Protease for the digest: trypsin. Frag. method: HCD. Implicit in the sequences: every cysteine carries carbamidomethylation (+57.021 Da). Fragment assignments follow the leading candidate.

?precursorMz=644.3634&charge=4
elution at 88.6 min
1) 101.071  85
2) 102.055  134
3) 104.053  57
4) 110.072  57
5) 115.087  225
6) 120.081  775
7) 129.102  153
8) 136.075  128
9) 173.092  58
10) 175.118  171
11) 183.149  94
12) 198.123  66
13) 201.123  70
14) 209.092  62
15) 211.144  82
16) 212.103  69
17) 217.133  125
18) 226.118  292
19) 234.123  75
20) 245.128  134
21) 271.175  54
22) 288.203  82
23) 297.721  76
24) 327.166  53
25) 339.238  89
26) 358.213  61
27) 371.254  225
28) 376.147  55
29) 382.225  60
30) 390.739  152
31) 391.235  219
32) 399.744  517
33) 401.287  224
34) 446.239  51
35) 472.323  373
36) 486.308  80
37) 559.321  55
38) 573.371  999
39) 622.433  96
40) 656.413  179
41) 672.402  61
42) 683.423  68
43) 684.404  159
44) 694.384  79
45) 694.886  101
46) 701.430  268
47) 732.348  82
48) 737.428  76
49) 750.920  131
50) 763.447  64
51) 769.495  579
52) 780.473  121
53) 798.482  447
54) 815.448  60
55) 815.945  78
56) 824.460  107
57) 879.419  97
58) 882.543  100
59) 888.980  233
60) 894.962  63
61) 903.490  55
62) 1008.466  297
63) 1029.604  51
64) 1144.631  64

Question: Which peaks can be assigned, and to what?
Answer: 175.118 = y_1 +R; 288.203 = y_2 +L; 401.287 = y_3 +L; 472.323 = y_4 +A; 573.371 = y_5 +T; 701.430 = y_6 +Q; 798.482 = y_7 +P; 399.744 = y_7^2; 245.128 = b_2 +FP; 358.213 = b_3 +L; 486.308 = b_4 +K; 656.413 = b_6 +GL; 769.495 = b_7 +L; 1029.604 = b_9 +PY; 1144.631 = b_10 +D; 694.384 = b_12^2 +KD; 750.920 = b_13^2 +L; 824.460 = b_14^2 +F; 888.980 = b_15^2 +E; 271.175 = y_2-17; 683.423 = y_6-18; 684.404 = y_6-17; 780.473 = y_7-18; 390.739 = y_7-18^2; 391.235 = y_7-17^2; 894.962 = y_15-17^2; 815.448 = b_14-18^2; 815.945 = b_14-17^2; 217.133 = a_2; 173.092 = internal-TA; 183.149 = internal-PL-28; 198.123 = internal-PQ-28; 211.144 = internal-PL; 226.118 = internal-PQ; 327.166 = internal-PQT; 339.238 = internal-PLK; 376.147 = internal-PYD; 101.071 = imm(Q); 102.055 = imm(E); 120.081 = imm(F); 136.075 = imm(Y); 694.886 = b_12^2+i

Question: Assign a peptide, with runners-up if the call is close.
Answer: FPLKGLLPYDKDLFEPQTALLR
Estimated confidence: 0.99